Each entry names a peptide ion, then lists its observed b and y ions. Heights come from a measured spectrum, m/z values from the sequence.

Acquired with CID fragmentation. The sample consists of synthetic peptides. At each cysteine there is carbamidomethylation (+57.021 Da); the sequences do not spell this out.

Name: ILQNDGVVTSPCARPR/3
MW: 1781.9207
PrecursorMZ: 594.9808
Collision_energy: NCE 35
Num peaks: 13
227.18 6 b_2
355.23 2 b_3
422.22 1 y_7 2+
469.28 1 b_4
472.74 5 y_8 2+
522.27 7 y_9 2+
571.81 2 y_10 2+
584.30 2 b_5
600.32 2 y_11 2+
657.83 6 y_12 2+
714.85 30 y_13 2+
778.88 100 y_14 2+
835.43 12 y_15 2+

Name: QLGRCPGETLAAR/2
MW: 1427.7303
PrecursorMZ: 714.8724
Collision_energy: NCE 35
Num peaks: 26
242.15 3 b_2
246.16 7 y_2
317.19 7 y_3
356.68 10 b_6 2+
359.20 7 y_7 2+
385.19 7 b_7 2+
430.28 10 y_4
455.27 21 b_4
487.74 14 y_9 2+
500.24 17 b_9 2+
531.32 90 y_5
556.78 14 b_10 2+
565.79 14 y_10 2+
592.30 14 b_11 2+
594.30 14 y_11 2+
615.30 34 b_5
650.84 34 y_12 2+
660.37 17 y_6
769.38 3 b_7
814.44 100 y_8
898.42 41 b_8
974.47 72 y_9
999.47 10 b_9
1112.55 10 b_10
1183.59 10 b_11
1254.63 34 b_12

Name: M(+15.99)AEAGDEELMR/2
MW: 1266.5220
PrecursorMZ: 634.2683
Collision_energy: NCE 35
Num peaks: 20
219.08 23 b_2
306.16 12 y_2
348.12 34 b_3
419.16 34 b_4
425.19 8 y_7 2+
460.71 2 y_8 2+
476.18 7 b_5
525.23 2 y_9 2+
548.29 50 y_4
560.75 2 y_10 2+
591.21 12 b_6
677.33 15 y_5
720.25 4 b_7
792.36 19 y_6
849.29 89 b_8
920.41 100 y_8
962.38 9 b_9
1049.46 49 y_9
1093.42 10 b_10
1120.49 6 y_10

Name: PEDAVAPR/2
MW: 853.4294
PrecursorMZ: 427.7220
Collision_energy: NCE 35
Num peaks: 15
175.12 5 y_1
227.10 33 b_2
272.17 11 y_2
314.67 32 y_6 2+
342.13 24 b_3
343.21 41 y_3
379.20 3 y_7 2+
413.17 23 b_4
442.28 28 y_4
512.24 14 b_5
513.31 25 y_5
583.27 5 b_6
628.34 100 y_6
680.33 2 b_7
757.38 19 y_7

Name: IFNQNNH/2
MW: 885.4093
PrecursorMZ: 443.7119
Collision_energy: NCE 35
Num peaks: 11
156.08 1 y_1
261.16 34 b_2
270.12 2 y_2
313.64 8 y_5 2+
375.20 5 b_3
384.16 8 y_3
387.17 18 y_6 2+
503.26 3 b_4
512.22 8 y_4
626.26 100 y_5
773.33 11 y_6